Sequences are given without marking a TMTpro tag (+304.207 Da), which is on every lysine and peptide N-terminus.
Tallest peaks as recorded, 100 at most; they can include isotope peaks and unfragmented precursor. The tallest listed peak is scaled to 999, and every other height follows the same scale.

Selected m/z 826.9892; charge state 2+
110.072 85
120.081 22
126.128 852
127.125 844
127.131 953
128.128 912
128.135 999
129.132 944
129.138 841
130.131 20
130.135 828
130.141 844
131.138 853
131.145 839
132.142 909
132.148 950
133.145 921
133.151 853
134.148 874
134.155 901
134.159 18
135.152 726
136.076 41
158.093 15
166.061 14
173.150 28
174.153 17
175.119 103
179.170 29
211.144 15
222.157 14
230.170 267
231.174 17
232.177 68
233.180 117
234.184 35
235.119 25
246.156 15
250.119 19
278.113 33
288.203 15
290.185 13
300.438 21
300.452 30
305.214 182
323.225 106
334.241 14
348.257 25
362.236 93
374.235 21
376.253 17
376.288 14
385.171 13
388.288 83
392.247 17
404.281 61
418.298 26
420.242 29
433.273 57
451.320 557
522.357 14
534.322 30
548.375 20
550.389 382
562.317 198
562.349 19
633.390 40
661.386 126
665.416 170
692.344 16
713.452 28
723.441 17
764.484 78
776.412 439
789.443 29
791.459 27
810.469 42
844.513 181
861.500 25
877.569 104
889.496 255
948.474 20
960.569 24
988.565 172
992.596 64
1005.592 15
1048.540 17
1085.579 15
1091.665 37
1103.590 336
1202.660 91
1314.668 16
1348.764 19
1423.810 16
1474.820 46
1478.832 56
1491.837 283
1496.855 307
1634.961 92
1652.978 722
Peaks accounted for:
y1	451.320
y2	550.389
y3	665.416
y4	764.484
y5	877.569
y6	992.596
y7	1091.665
b1	362.236
b2	433.273
b3	562.317
b4	661.386
b5	776.412
b6	889.496
b7	988.565
b8	1103.590
b9	1202.660
b8-H2O	1085.579
a1	334.241
a3	534.322
a4	633.390
a6	861.500
a7	960.569
precursor	1652.978
whole tag	305.214
tag reporter	126.128
tag reporter	127.125
tag reporter	127.131
tag reporter	128.128
tag reporter	128.135
tag reporter	129.132
tag reporter	129.138
tag reporter	130.131
tag reporter	130.135
tag reporter	130.141
tag reporter	131.138
tag reporter	131.145
tag reporter	132.142
tag reporter	132.148
tag reporter	133.145
tag reporter	133.151
tag reporter	134.148
tag reporter	134.155
tag reporter	134.159
tag reporter	135.152
Peptide: GAEVDLVDVK, probability 0.99
PTMs: only the fixed ones; Calculated monoisotopic mass: 1651.9642 Da; Precursor error: -0.2 ppm; Intensity explained: 88%; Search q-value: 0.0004; Neutral mass: 1651.964 Da

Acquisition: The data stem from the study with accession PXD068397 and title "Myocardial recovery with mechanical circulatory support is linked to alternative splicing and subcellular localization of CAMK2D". Species of origin: Homo sapiens. Proteolysis was carried out with trypsin. Instrument | Q Exactive HF-X. Note that fragments of known charge are reported as if singly charged.